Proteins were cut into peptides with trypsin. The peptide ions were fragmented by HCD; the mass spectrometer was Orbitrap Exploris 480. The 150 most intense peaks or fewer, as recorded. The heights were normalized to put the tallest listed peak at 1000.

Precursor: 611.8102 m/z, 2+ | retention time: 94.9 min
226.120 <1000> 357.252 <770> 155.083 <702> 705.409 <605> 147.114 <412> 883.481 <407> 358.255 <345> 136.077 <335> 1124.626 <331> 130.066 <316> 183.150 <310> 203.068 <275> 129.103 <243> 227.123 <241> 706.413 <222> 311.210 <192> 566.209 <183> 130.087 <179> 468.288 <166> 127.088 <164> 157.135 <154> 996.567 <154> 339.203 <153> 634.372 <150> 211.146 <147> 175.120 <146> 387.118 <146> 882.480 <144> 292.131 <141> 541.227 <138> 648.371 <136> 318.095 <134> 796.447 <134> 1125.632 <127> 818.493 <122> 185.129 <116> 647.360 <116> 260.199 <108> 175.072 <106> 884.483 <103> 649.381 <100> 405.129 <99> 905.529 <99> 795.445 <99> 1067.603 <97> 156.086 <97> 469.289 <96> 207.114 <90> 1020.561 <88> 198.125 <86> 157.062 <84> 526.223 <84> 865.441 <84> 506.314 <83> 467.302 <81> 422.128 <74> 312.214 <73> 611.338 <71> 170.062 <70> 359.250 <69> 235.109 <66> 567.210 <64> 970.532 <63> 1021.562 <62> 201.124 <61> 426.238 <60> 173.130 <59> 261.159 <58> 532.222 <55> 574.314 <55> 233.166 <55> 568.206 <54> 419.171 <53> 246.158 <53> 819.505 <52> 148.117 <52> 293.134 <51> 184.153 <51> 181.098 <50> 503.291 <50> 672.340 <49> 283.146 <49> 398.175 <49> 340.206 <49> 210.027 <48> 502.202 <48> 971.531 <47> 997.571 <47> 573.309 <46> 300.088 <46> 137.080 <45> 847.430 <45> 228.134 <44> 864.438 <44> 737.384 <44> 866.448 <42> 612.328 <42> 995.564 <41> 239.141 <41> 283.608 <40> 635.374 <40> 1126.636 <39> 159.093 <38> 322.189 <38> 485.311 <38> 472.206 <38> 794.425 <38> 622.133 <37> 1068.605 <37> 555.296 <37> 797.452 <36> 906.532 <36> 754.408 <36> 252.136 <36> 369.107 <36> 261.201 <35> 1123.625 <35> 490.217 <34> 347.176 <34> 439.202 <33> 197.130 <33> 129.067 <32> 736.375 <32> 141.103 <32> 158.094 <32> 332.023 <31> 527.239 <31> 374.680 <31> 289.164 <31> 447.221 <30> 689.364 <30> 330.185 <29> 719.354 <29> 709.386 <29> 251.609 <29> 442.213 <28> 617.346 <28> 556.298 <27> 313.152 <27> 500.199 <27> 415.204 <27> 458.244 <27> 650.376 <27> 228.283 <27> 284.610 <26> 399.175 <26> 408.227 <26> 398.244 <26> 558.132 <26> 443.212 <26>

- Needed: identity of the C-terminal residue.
  R, arginine.

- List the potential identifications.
  SDDSIAQFLAR
How sure: almost certain

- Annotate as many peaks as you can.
  * 158.094 = y1-NH3
* 175.072 = a2
* 175.120 = y1
* 203.068 = b2
* 246.158 = y2
* 300.088 = b3-H2O
* 318.095 = b3
* 387.118 = b4-H2O
* 405.129 = b4
* 500.199 = b5-H2O
* 506.314 = y4
* 617.346 = y5-NH3
* 634.372 = y5
* 635.374 = y5 13C
* 705.409 = y6
* 706.413 = y6 13C
* 818.493 = y7
* 905.529 = y8
* 906.532 = y8 13C
* 1020.561 = y9
* 1021.562 = y9 13C